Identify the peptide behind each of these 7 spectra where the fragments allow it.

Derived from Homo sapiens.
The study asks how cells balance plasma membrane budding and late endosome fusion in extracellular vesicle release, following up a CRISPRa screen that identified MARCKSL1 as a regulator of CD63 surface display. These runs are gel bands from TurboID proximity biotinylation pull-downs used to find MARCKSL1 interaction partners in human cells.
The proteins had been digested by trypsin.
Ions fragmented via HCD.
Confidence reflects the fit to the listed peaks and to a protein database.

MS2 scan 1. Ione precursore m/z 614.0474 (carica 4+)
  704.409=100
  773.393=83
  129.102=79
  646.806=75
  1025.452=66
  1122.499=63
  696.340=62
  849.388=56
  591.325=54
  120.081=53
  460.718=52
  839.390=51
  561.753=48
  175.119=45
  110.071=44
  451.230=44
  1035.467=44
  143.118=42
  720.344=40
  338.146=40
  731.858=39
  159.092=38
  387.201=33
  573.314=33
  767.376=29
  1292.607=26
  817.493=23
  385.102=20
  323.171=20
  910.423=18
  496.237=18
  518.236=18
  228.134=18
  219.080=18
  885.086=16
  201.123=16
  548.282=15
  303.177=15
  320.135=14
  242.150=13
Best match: EAHLPPGAM(ox)AAVGLSWEEC(cam)KQR - firm
PTMs: oxidation on M9 and carbamidomethylation on C19 | Formula: C105H165N31O33S2 | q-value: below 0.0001 | Protein match: Fatty acid synthase (FASN, P49327) | Location: 612-633 | Precursor neutral mass: 2452.160 Da
What each peak is: b8 773.393, y10²⁺ 646.806, y8 1122.499, y11²⁺ 696.340, y6 849.388, b9²⁺ 460.718, y8²⁺ 561.753, y1 175.119, immonium H 110.071, b4 451.230, y7 1035.467, y5 720.344, b3 338.146, y12²⁺ 731.858, immonium W 159.092, b8²⁺ 387.201, y13²⁺ 767.376, y10 1292.607, b6²⁺ 323.171, b10²⁺ 496.237, y7²⁺ 518.236, int. AVG 228.134, int. AM(ox) 219.080, int. LS 201.123, b5 548.282, y2 303.177, b3-H2O 320.135, int. AAV 242.150

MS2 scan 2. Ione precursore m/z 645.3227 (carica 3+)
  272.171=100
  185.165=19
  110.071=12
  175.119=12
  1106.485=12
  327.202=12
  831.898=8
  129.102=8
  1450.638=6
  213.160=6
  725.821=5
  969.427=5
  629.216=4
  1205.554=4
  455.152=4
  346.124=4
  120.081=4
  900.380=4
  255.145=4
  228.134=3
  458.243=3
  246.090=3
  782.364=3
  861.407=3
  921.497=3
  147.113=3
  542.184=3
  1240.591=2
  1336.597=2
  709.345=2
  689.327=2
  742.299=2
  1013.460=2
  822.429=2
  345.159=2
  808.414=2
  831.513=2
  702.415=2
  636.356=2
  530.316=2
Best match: VINMVHNLLSSHDSDPR - firm
PTMs: none | Formula: C81H132N26O27S | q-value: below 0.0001 | Protein match: Dedicator of cytokinesis protein 7 (DOCK7, Q96N67) | Location: 1212-1228 | Precursor neutral mass: 1932.946 Da
What each peak is: y2 272.171, a2 185.165, immonium H 110.071, y1 175.119, b3 327.202, b15²⁺ 831.898, b2 213.160, int. HDSD 455.152, y8 900.380, y2-NH3 255.145, int. IN 228.134, b4 458.243, int. NM 246.090, y15²⁺ 861.407, b8 921.497, y11 1240.591, y12²⁺ 689.327, y9 1013.460, int. NMV 345.159, b7 808.414

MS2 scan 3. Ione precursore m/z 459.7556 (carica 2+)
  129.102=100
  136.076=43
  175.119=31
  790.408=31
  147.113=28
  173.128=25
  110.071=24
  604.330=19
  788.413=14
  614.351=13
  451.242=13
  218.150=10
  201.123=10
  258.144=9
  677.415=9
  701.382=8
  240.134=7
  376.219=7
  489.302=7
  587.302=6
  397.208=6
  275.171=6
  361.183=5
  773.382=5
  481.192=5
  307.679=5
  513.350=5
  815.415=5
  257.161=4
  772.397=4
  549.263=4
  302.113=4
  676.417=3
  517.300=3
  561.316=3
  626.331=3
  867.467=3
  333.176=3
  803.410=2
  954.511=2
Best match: KWDLTQK - firm
PTMs: none | Formula: C42H67N11O12 | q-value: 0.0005 | Protein match: Kinesin-like protein KIF21A (KIF21A, Q7Z4S6) | Location: 1567-1573 | Precursor neutral mass: 917.497 Da
What each peak is: y1-H2O 129.102, y6 790.408, y1 147.113, y5 604.330, prec-NH3²⁺ 451.242, y2-NH3 258.144, y3 376.219, y4 489.302, y5-NH3 587.302, y2 275.171, y6-NH3 773.382, y2-H2O 257.161, b6 772.397, b5-H2O 626.331

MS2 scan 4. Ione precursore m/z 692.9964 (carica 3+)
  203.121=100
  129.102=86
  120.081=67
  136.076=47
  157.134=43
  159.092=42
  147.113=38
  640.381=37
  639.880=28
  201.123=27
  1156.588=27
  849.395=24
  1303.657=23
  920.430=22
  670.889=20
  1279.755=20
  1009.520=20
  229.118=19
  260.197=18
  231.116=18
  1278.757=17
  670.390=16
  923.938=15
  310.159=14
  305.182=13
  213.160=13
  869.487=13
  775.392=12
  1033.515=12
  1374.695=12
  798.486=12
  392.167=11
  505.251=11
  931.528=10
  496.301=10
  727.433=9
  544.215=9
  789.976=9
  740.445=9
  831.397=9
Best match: MVDGWNAFFFDKTEELK - good
PTMs: none | Formula: C97H137N21O28S | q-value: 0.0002 | Protein match: Terminal uridylyltransferase 4 (TUT4, Q5TAX3) | Location: 1156-1172 | Precursor neutral mass: 2075.967 Da
What each peak is: a2 203.121, y1-H2O 129.102, immonium F 120.081, immonium W 159.092, y1 147.113, y9 1156.588, y10 1303.657, y8 1009.520, y2 260.197, b2 231.116, y15²⁺ 923.938, y11 1374.695

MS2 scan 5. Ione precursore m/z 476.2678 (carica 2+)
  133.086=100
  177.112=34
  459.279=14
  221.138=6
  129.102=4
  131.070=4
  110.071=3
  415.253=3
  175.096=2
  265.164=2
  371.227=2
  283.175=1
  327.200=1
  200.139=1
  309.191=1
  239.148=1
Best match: KDYLGTVR - tentative
Precursor neutral mass: 950.521 Da
What each peak is: no ion series assigned

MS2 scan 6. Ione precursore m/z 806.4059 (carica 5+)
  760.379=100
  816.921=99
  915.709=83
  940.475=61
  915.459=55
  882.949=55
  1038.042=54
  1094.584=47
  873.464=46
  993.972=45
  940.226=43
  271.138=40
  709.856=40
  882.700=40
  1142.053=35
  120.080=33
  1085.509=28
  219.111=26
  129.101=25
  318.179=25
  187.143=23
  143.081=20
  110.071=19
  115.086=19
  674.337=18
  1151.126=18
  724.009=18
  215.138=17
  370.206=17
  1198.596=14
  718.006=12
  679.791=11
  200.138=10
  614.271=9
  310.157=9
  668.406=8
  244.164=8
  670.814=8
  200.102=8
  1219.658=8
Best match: AAQVMGPPDRC(cam)QHAAHIISELILTAQERDGFGGLAAAR - good
PTMs: carbamidomethylation on C11 | Formula: C172H279N55O53S2 | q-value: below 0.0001 | Protein match: Far upstream element-binding protein 3 (FUBP3, Q96I24) | Location: 300-337 | Precursor neutral mass: 4026.993 Da
What each peak is: y15²⁺ 760.379, y16²⁺ 816.921, y20²⁺ 1038.042, y21²⁺ 1094.584, y17²⁺ 873.464, b3 271.138, y14²⁺ 709.856, b21²⁺ 1142.053, immonium F 120.080, b20²⁺ 1085.509, int. LT-CO 187.143, b2 143.081, immonium H 110.071, a2 115.086, y13²⁺ 674.337, y22²⁺ 1151.126, b20³⁺ 724.009, int. LT 215.138, b4 370.206, b22²⁺ 1198.596, int. AQ 200.102, y23²⁺ 1219.658

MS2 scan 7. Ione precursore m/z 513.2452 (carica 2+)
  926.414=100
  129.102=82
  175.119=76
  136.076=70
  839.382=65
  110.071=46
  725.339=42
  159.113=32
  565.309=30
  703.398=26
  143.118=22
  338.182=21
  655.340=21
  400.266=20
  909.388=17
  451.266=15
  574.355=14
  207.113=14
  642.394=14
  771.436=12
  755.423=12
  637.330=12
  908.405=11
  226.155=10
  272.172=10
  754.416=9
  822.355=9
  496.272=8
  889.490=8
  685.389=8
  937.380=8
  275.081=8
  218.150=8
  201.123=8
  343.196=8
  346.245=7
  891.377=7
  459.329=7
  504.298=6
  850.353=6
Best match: VSNC(cam)NLYR - firm
PTMs: carbamidomethylation on C4 | Formula: C42H68N14O14S | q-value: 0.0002 | Protein match: Endoribonuclease Dicer (DICER1, Q9UPY3) | Location: 1351-1358 | Precursor neutral mass: 1024.476 Da
What each peak is: y7 926.414, y1 175.119, immonium Y 136.076, y6 839.382, y5 725.339, a2 159.113, y4 565.309, y2 338.182, y7-NH3 909.388, y3 451.266, y7-H2O 908.405, y6-NH3 822.355, int. NC(cam) 275.081